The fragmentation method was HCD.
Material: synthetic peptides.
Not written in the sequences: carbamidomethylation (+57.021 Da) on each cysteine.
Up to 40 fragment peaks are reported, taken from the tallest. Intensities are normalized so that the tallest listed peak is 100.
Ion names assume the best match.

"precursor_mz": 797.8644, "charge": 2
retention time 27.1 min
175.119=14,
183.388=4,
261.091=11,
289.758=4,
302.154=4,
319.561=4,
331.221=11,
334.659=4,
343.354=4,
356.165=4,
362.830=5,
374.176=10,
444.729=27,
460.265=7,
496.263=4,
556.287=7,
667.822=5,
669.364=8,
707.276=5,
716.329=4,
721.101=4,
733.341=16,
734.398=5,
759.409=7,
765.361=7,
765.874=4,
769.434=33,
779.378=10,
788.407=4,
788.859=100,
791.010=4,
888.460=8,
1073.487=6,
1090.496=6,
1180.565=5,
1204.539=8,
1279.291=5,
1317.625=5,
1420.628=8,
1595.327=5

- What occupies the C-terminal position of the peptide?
  Arginine, written R.

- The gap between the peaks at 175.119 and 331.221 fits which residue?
  Here the gap is 156.102, a match for arginine (R) with its residue mass of 156.101.

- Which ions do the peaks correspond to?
  175.119 (y1) | 261.091 (b2) | 331.221 (y2) | 356.165 (b3-H2O) | 374.176 (b3) | 444.729 (y7++) | 460.265 (y3) | 667.822 (y11++) | 707.276 (b6) | 733.341 (y12++) | 759.409 (y6) | 788.859 (precursor-H2O++) | 888.460 (y7) | 1073.487 (y9-NH3) | 1090.496 (y9) | 1204.539 (y10-NH3) | 1317.625 (y11-NH3) | 1420.628 (b12)

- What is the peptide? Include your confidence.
  1. EMIMSDEAVEERR (99%)

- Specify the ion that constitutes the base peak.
  You are looking at precursor-H2O++ at m/z 788.859, which corresponds to the whole peptide after loss of water.

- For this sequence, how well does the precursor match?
  Expected m/z 797.8636; deviation +1.0 ppm.

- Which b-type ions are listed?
  b2, b3, b6 and b12.

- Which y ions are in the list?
  y1, y2, y3, y6, y7, y9, y11 and y12.